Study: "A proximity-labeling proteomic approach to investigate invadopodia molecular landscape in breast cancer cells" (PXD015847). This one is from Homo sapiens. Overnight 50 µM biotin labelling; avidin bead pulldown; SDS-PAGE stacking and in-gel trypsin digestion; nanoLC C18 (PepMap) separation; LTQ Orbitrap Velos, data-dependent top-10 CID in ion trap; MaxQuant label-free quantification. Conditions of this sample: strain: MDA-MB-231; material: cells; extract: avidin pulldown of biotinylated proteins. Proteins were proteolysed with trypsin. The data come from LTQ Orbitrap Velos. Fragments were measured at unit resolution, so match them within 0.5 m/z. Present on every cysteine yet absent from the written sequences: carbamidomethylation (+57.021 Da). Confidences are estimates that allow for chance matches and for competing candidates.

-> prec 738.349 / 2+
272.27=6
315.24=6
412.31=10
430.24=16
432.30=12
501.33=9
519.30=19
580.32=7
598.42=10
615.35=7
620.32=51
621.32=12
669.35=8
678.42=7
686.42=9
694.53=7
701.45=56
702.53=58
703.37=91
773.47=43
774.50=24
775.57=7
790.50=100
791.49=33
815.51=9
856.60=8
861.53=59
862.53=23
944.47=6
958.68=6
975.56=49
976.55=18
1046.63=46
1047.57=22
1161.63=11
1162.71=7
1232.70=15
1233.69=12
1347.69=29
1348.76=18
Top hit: KDADANAGLTSCPR
Chance of being right: 99%
Mods: only the fixed ones
Molecular formula: C58H98N20O23S
Monoisotopic mass: 1474.6834 Da
Intensity explained: 74%
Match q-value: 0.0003
Protein's organism: Homo sapiens
Observed mass: 1474.683 Da
Identified fragments: 272.27 y2, 432.30 y3, 519.30 y4, 620.32 y5, 790.50 y7, 861.53 y8, 975.56 y9, 1046.63 y10, 1161.63 y11, 1232.70 y12, 1347.69 y13, 315.24 b3, 430.24 b4, 501.33 b5, 615.35 b6, 686.42 b7, 856.60 b9, 773.47 y7-NH3, 958.68 y9-NH3, 412.31 b4-H2O, 598.42 b6-NH3, 669.35 b7-NH3, 621.32 y5 isotope, 774.50 y7-NH3 isotope, 791.49 y7 isotope, 862.53 y8 isotope, 976.55 y9 isotope, 1047.57 y10 isotope, 1162.71 y11 isotope, 1233.69 y12 isotope, 1348.76 y13 isotope